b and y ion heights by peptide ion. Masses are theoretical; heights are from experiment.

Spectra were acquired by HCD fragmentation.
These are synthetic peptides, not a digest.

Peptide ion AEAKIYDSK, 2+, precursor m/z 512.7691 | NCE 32
147.113 | 790 = y1
201.087 | 380 = b2
234.145 | 1000 = y2
272.124 | 70 = b3
349.172 | 100 = y3
377.211 | 40 = y6 2+
400.219 | 110 = b4
412.729 | 250 = y7 2+
439.716 | 20 = b8 2+
477.251 | 60 = y8 2+
625.319 | 380 = y5
676.366 | 50 = b6
753.414 | 160 = y6
791.393 | 280 = b7
824.451 | 320 = y7
878.425 | 50 = b8
953.494 | 30 = y8

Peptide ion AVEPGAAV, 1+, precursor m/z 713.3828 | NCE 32
171.113 | 80 = b2
189.123 | 20 = y2
260.160 | 30 = y3
300.155 | 40 = b3
317.182 | 30 = y4
414.235 | 1000 = y5
454.230 | 30 = b5
525.267 | 90 = b6
543.277 | 30 = y6
596.304 | 70 = b7

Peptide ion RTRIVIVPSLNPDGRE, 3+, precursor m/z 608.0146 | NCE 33
148.060 | 214 = y1
287.135 | 143 = y5 2+
361.183 | 786 = y3
370.250 | 214 = b6 2+
419.785 | 428 = b7 2+
492.741 | 214 = y9 2+
511.827 | 143 = b9 2+
568.369 | 143 = b10 2+
573.263 | 357 = y5
625.391 | 500 = b11 2+
687.306 | 143 = y6
731.430 | 1000 = b13 2+
838.562 | 71 = b7
887.422 | 143 = y8
984.474 | 500 = y9

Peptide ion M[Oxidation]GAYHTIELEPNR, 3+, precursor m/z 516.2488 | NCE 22
175.119 | 20 = y1
193.611 | 140 = y3 2+
205.064 | 90 = b2
258.132 | 20 = y4 2+
276.101 | 70 = b3
288.615 | 30 = b5 2+
314.674 | 70 = y5 2+
339.139 | 160 = b6 2+
379.196 | 30 = y6 2+
386.215 | 1000 = y3
395.681 | 150 = b7 2+
435.738 | 30 = y7 2+
460.203 | 350 = b8 2+
486.261 | 30 = y8 2+
515.257 | 340 = y4
516.745 | 190 = b9 2+
554.791 | 30 = y9 2+
576.224 | 40 = b5
581.266 | 190 = b10 2+
628.341 | 280 = y5
636.323 | 150 = y10 2+
671.841 | 80 = y11 2+
677.271 | 50 = b6
700.352 | 250 = y12 2+
757.384 | 290 = y6
790.355 | 40 = b7
870.468 | 50 = y7
919.398 | 90 = b8
971.516 | 20 = y8
1032.482 | 40 = b9
1161.525 | 20 = b10